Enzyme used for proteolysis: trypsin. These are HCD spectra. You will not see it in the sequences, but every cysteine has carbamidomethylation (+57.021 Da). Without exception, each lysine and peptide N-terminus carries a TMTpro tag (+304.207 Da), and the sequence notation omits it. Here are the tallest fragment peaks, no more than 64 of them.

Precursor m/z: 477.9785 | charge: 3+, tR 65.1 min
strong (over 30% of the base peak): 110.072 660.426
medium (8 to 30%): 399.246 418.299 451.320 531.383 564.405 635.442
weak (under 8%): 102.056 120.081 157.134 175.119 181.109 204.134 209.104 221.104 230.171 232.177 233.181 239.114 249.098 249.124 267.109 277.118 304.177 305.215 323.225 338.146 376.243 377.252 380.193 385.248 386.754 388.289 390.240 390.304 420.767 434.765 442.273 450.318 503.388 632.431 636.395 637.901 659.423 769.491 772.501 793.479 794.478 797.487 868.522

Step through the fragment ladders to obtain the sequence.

A precursor at m/z 477.9785 with charge 3+ means a neutral mass of 1430.914 Da.

The y-ion series, read from the C-terminus, with a start of 19.018 (water plus a proton):
y1 451.320: +432.302 = K(+304.21)
y2 564.405: +113.085 = L/I
y3 635.442: +71.037 = A
y4 772.501: +137.059 = H
Difference between MH+ and the last y ion: 659.42 = a gap, left open

The b series goes from the N-terminus, and its starting value is a proton (1.007):
b1 418.299: +417.292 = L/I with the terminal +304.21
b2 531.383: +113.084 = L/I
b3 660.426: +129.043 = E
b4 797.487: +137.061 = H
b5 868.522: +71.035 = A
Gap between the last b ion and the whole peptide (MH+, less water): 545.39 = tentatively K(+304.21) + L/I, order unknown

The sequence assigned to this spectrum is LLEHALK, and its computed mass is 1430.911 Da. The masses do not tell L from I, so that choice is not read from the ladders.

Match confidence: near certain, 99%
Interpreted peaks: 110.07 imm H; 660.43 b(3); 451.32 y(1); 564.41 y(2); 399.25 b(4)++; 418.30 b(1); 531.38 b(2); 635.44 y(3); 305.22 whole tag; 632.43 a(3); 390.30 a(1); 797.49 b(4); 209.10 internal HA; 434.77 b(5)++; 102.06 imm E; 267.11 internal EH; 249.10 internal EH-H2O; 386.75 y(4)++; 181.11 internal HA-CO; 772.50 y(4); 503.39 a(2); 380.19 internal LEH; 390.24 b(4)-H2O++; 868.52 b(5); 338.15 internal EHA; 769.49 a(4); 442.27 y(5)-H2O++; 239.11 internal EH-CO